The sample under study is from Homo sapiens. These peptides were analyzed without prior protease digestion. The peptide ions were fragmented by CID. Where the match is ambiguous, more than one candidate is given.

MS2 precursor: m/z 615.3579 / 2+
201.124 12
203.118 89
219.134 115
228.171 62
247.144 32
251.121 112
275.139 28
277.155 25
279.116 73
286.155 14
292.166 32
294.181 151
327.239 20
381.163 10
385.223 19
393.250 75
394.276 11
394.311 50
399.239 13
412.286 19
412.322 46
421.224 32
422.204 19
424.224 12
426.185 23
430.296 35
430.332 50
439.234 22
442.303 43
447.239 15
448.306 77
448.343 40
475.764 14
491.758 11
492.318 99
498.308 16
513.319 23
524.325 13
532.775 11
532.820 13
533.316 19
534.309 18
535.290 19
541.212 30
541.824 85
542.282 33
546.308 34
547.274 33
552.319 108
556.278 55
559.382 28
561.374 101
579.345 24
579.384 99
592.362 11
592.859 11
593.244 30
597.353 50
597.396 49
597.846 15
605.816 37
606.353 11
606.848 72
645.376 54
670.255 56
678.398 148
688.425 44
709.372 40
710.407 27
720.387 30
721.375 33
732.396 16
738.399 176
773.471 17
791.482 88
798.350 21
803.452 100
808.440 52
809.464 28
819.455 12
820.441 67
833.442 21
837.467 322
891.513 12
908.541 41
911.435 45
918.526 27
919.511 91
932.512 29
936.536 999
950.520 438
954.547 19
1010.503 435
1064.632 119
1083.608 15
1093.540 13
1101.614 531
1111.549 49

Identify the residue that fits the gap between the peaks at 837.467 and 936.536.
Here the gap is 99.069, a match for valine (V) with its residue mass of 99.068.

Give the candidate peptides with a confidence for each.
KYFLWVVKF
Reliability: confident

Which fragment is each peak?
  228.171 internal VK
  275.139 b2-NH3
  277.155 y2-NH3
  286.155 internal WV
  292.166 b2
  294.181 y2
  327.239 internal VVK
  385.223 internal WVV
  393.250 y3
  399.239 internal LWV
  421.224 b3-H2O
  422.204 b3-NH3
  424.224 internal YFL
  439.234 b3
  447.239 internal FLW
  492.318 y4
  498.308 internal LWVV
  513.319 internal WVVK
  524.325 a4
  532.820 b8 2+
  534.309 b4-H2O
  535.290 b4-NH3
  546.308 internal FLWV
  552.319 b4
  606.353 parent-H2O 2+
  606.848 parent-NH3 2+
  678.398 y5
  710.407 a5
  720.387 b5-H2O
  721.375 b5-NH3
  738.399 b5
  791.482 y6
  819.455 b6-H2O
  820.441 b6-NH3
  837.467 b6
  908.541 a7
  918.526 b7-H2O
  919.511 b7-NH3
  936.536 b7
  1064.632 b8
  1101.614 y8
Looks chimeric with: FMFDEKLVTV/2 at m/z 614.82, with y2 219.134, b2 279.116, b3 426.185, b4 541.212, y5 559.382, b5 670.255, y6 688.425, b6 798.350, y7 803.452, b7 911.435, y8 950.520, b8 1010.503, b9 1111.549